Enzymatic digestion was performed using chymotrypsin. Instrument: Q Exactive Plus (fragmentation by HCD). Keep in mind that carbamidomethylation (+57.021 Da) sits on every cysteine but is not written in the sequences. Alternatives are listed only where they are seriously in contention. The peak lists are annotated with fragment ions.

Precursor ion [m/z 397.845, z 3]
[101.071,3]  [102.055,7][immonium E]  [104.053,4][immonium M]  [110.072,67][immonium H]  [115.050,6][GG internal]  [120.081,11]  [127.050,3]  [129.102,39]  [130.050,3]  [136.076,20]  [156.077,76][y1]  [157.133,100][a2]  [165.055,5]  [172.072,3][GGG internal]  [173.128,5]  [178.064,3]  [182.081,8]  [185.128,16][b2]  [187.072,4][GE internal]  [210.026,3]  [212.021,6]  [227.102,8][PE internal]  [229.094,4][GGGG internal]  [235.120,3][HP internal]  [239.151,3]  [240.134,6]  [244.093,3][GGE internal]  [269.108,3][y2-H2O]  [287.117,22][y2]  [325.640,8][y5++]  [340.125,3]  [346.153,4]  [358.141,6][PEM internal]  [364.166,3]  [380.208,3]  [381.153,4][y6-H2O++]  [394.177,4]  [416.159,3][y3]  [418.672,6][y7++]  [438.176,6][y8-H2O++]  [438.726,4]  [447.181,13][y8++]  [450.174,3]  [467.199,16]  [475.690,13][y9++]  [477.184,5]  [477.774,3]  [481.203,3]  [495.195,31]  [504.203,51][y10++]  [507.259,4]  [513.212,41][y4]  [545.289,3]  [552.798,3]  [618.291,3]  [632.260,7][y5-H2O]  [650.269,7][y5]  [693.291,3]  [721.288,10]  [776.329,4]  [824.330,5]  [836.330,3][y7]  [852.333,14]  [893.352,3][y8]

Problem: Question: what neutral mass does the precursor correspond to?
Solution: 1190.513 Da = 3 × (m/z − 1.00728).

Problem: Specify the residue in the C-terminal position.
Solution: The residue is histidine (H).

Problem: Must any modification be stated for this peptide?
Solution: None to report.

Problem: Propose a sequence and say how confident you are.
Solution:
#1 ALGGGGEHPEMH	99%

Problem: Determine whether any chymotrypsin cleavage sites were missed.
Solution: 1, after L2.

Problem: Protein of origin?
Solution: Probable E3 ubiquitin-protein ligase DTX3 (DTX3, Q8N9I9), residues 107 to 118.

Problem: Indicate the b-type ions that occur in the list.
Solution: b2.

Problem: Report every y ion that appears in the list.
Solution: y1, y2, y3, y4, y5, y7, y8, y9 and y10.